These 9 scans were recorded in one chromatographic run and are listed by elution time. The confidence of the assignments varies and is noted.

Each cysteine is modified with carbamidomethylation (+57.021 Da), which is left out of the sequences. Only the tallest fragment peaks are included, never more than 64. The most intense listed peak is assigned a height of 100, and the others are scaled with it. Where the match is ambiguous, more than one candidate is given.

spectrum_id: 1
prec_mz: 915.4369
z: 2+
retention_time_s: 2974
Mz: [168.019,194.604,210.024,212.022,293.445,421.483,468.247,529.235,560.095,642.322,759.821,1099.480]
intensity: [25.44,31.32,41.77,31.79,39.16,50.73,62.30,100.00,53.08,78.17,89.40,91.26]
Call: AGREDIPDTSGYVSAYK with an M+1 precursor - high
Marked peaks: b5 529.235 | b11 1099.480 | b6 642.322 | y4 468.247

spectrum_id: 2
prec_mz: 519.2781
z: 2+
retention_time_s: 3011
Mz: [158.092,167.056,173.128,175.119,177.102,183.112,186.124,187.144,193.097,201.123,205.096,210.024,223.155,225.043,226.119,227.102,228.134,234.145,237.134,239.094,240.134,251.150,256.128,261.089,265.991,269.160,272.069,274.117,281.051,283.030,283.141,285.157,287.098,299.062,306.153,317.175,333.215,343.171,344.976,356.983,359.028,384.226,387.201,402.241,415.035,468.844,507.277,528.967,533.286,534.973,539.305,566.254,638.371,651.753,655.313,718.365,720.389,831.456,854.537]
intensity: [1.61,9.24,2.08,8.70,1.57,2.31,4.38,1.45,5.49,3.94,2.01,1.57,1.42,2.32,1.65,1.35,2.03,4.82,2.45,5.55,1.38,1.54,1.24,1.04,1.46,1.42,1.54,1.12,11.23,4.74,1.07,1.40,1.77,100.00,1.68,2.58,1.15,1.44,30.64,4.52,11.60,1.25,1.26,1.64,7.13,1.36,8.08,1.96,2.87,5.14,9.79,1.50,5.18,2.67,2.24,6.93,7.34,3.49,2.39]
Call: GDNLVHVQR - moderate
Marked peaks: y4 539.305 | y1 175.119 | y5 638.371 | b3 287.098 | y1-17 158.092

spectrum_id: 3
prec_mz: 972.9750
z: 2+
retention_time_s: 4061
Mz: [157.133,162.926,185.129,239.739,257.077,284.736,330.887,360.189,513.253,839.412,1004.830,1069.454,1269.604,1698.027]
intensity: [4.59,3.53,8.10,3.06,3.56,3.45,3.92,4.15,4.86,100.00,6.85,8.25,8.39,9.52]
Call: ALLSSGFSLDDPQTHSNR - high
Error: +0.9 ppm
Marked peaks: y7 839.412 | y11 1269.604 | y9 1069.454 | b2 185.129 | y4 513.253 | a2 157.133

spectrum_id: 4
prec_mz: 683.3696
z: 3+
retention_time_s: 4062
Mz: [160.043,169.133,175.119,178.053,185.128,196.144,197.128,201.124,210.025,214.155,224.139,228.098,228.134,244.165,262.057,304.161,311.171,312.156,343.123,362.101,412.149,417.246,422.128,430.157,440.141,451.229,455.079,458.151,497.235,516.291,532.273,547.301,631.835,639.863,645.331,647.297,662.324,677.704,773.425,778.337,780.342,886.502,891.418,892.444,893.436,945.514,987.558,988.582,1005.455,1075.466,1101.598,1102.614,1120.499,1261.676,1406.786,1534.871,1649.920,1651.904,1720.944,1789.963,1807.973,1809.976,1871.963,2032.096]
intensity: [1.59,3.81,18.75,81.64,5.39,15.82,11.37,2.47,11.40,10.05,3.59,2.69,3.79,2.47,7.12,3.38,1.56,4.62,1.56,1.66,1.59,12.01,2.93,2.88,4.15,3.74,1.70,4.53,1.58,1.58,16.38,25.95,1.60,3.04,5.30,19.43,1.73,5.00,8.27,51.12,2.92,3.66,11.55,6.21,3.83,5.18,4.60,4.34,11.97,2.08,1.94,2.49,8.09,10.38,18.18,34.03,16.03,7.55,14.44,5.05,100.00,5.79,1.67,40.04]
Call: LAVQTTANFNTIKELNNR with an M+1 precursor - high
Marked peaks: y1 175.119 | y6 773.425 | b2 185.128 | y5 645.331 | y8 987.558 | y7 886.502 | y9 1101.598 | y4 516.291

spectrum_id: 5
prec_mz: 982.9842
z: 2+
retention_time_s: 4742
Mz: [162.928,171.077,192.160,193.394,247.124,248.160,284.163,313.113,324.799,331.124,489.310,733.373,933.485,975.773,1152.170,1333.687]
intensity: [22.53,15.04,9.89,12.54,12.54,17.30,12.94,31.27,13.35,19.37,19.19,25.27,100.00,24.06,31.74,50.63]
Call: STDNTLGTEITVEDQITK - high
Error: -2.4 ppm
Marked peaks: y8 933.485 | y12 1333.687 | internal TDN-18 313.113 | y6 733.373 | internal TDN 331.124 | y4 489.310 | y2 248.160 | b2-18 171.077

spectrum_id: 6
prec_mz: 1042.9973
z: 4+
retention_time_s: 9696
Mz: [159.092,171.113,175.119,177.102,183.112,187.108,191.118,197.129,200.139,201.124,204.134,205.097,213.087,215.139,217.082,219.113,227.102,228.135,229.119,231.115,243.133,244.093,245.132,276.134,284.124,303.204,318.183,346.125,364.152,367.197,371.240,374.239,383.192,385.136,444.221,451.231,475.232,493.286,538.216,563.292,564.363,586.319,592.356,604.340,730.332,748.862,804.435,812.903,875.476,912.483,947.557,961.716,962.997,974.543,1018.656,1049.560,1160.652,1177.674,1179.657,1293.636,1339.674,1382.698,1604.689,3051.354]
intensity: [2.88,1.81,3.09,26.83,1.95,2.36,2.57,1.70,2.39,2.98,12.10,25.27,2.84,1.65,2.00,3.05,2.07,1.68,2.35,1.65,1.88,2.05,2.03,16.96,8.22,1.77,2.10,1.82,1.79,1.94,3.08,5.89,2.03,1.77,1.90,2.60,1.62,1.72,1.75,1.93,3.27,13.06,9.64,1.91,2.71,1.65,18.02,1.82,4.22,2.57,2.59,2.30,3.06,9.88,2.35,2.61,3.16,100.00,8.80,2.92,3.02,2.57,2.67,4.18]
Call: GFAFDTEDVNFHTDNLCFIGLMSMIDPPRAAVPDAVGK with an M+1 precursor - low
Marked peaks: y12 1177.674 | a2 177.102 | b2 205.097 | b3 276.134 | y6 586.319 | y2 204.134 | internal PPRAAV 592.356 | internal PDA 284.124 | y4 374.239 | y12-17 1160.652 | y19(2+) 962.997 | internal FA 219.113 | internal ID-28 201.124 | internal DP 213.087 | internal FA-28 191.118 | internal NL-28 200.139 | y2-17 187.108 | internal ID 229.119 | internal FIG 318.183 | internal AVPD 383.192 | internal LM 245.132 | internal DT 217.082 | internal DTE 346.125 | internal IG 171.113 | internal FDT 364.152 | y3 303.204 | internal PPRAA 493.286 | internal VP 197.129 | internal NL 228.135

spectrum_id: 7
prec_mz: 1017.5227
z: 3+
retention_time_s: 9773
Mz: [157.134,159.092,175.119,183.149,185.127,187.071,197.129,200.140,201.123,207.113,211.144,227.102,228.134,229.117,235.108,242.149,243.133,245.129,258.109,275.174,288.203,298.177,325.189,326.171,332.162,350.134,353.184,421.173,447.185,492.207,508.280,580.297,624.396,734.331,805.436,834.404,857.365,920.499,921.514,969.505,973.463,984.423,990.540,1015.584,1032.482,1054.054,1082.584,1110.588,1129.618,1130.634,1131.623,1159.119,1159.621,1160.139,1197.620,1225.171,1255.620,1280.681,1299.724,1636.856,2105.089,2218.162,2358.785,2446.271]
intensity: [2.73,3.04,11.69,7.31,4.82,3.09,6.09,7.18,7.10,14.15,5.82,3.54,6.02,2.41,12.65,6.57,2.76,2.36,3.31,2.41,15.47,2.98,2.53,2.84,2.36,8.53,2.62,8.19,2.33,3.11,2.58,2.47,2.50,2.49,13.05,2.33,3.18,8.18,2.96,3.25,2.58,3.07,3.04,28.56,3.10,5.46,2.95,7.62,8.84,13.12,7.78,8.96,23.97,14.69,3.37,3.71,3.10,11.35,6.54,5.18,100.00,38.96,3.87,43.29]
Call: AYADALEVIPSTLAENAGLNPISTVTELR with a sodium ion in place of a proton (+21.982 Da) (unlocalised) - low
Marked peaks: y20 2105.089 | y23 2446.271 | y21 2218.162 | y9 1015.584 | y22(2+) M+1 1159.621 | y2 288.203 | a2 207.113 | y7 805.436 | b2 235.108 | y1 175.119 | y22(2+) 1159.119 | y10 1129.618 | internal YAD 350.134 | b4 421.173 | internal IP-28 183.149 | internal LN-28 200.140 | internal IS 201.123 | internal AGL 242.149 | y12 1299.724 | internal LN 228.134 | internal IP 211.144 | internal AL 185.127 | internal ADA 258.109 | b5 492.207 | internal AD 187.071 | internal IPS 298.177 | internal LE 243.133 | internal AL-28 157.134 | internal LNP 325.189 | b7 734.331 | internal EV 229.117

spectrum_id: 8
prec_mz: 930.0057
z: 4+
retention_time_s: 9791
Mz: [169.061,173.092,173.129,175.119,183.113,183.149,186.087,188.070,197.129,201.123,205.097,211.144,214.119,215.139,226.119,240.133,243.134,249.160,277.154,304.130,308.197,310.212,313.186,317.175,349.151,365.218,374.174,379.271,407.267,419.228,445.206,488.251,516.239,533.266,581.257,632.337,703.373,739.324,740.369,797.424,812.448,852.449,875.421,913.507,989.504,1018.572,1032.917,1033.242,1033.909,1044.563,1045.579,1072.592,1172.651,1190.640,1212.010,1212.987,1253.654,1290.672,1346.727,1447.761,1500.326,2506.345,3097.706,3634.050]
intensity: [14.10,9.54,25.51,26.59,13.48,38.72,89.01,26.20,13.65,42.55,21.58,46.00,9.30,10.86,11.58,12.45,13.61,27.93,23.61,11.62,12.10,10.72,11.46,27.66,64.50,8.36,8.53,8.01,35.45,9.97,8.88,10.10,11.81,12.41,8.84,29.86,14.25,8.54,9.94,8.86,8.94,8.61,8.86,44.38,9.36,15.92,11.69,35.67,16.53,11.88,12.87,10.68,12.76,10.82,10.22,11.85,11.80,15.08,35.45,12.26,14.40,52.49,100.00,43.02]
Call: ANYLASPPLVIAYAIAGTVRIDFEKEPLAVNSQGK with an M+1 precursor - high
Marked peaks: b2 186.087 | b3 349.151 | y23 2506.345 | y9 913.507 | internal PPLV 407.267 | y6 632.337 | y28(2+) 1500.326 | y7 703.373 | b2-17 169.061 | b5 533.266 | internal PPL 308.197 | y19(2+) 1044.563 | b5-17 516.239 | y23(2+) 1253.654 | y29(3+) 1032.917 | internal AIAG 313.186 | b34(3+) 1190.640 | internal PLV 310.212 | y4 419.228 | b4-17 445.206

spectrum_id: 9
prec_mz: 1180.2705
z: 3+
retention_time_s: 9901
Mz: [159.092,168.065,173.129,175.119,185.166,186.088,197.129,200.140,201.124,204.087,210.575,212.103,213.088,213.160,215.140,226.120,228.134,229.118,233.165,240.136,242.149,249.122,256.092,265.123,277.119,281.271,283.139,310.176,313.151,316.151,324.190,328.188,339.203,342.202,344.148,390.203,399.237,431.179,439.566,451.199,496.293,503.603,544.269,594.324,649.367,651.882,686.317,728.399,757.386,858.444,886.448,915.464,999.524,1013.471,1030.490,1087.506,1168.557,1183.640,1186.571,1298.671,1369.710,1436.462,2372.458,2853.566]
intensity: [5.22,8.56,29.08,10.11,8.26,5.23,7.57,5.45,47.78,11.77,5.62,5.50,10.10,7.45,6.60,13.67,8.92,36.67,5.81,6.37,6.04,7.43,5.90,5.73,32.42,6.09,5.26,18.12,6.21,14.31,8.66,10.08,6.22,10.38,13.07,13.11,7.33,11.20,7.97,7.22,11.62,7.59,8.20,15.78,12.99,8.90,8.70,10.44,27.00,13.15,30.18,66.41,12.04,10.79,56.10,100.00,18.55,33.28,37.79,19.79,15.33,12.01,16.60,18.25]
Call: SLDDIDLAALRDPAGIFELVEVVGN[Deamidated]GTYGQVYK - high
Error: +0.5 ppm
Marked peaks: y10 1087.506 | y8 915.464 | y9 1030.490 | b2 201.124 | y11 1186.571 | internal LD 229.118 | b11 1183.640 | internal FE 277.119 | a2 173.129 | y6 757.386 | b12 1298.671 | y11-18 1168.557 | y2 310.176 | y5 594.324 | b3 316.151 | internal PAG 226.120 | y7 858.444 | internal IFE 390.203 | internal LDD 344.148 | y18-18(2+) 999.524 | b4 431.179 | y9-17 1013.471 | internal IDL 342.202 | internal DP 213.088 | internal VEV 328.188 | internal QV 228.134 | internal LV-28 185.166 | b5 544.269 | internal LV 213.160 | internal FE-28 249.122 | internal PAGI 339.203 | internal AGI 242.149 | internal QV-28 200.140 | internal GQ 186.088

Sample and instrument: The study asks how the proteome of the anoxia-tolerant crucian carp responds to anoxia and reoxygenation. Brain, heart and liver from fish kept in normoxia, five days of anoxia, or five days of anoxia plus one day of reoxygenation (six fish per group) were analysed by label-free proteomics. Recorded for this sample: organism: Carassius carassius. enzyme=trypsin. Mass spectrometer used: Q Exactive.